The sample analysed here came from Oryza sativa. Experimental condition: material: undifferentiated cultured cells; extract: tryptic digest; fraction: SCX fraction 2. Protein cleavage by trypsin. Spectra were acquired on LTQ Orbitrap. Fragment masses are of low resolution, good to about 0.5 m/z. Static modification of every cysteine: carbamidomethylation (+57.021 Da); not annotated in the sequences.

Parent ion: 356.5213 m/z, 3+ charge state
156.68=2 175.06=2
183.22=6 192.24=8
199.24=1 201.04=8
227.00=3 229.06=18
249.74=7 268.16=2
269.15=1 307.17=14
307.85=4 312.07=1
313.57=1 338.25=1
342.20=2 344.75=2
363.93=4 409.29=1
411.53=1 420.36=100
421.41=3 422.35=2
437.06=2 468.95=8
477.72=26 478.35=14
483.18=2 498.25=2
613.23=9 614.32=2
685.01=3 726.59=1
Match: LDLLDDAHR (confidence 99%)
PTMs: none | Chemical formula: C45H74N14O16 | Mass error: +1.3 ppm | Explained intensity: 76% | Cleavages seen: 6 of 8 | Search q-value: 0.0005 | From protein: Abscisic acid receptor PYL10 (PYL10, Q7XBY6) | Location: 114-122 | Residues whose order the peaks leave open: A7-R9
What each peak is: y3++ 192.24, a2 201.04, b2 229.06, y4++ 249.74, y5++ 307.17, b3 342.20, y6++ 363.93, y7++ 420.36, y8++ 477.72, y4 498.25, y5 613.23, y5 13C 614.32